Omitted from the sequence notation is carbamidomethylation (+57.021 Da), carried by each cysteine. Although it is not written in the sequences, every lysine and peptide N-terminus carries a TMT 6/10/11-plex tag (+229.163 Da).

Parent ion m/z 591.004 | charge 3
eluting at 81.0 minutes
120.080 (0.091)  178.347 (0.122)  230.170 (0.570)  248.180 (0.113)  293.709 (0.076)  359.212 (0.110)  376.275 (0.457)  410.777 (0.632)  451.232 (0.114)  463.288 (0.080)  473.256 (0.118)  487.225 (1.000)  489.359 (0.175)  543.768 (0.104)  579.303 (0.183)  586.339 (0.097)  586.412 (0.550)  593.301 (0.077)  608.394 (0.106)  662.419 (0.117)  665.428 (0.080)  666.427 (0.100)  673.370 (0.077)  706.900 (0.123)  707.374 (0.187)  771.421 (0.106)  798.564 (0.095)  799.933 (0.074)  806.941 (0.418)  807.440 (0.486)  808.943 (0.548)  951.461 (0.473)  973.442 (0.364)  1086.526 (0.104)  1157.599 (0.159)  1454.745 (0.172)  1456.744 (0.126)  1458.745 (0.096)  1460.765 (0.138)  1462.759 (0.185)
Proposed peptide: ENLSYDLVPLK with a sodium ion in place of a proton (+21.982 Da); the site is not settled
Confidence: 90%
Lower-ranked matches: nothing close
Protein: Heat shock protein 105 kDa (HSPH1, Q92598); Protein's organism: Homo sapiens
Peak annotations: y1 = 376.275, y2 = 489.359, y3 = 586.412, y3 2+ = 293.709, y5 = 798.564, y10 2+ = 706.900, b1 = 359.212, b2 = 473.256, b3 = 586.339, b4 = 673.370, b6 = 973.442, b7 = 1086.526, whole tag = 230.170

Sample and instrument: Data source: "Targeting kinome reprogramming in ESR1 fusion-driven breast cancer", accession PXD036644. Species listed for the study: Homo sapiens and Mus musculus. Conditions of this sample: material: patient-derived xenograft tumor; clinical group: ER-positive breast cancer; fraction: 05. Peptides were produced with trypsin as the protease. Acquisition: HCD on LTQ Orbitrap.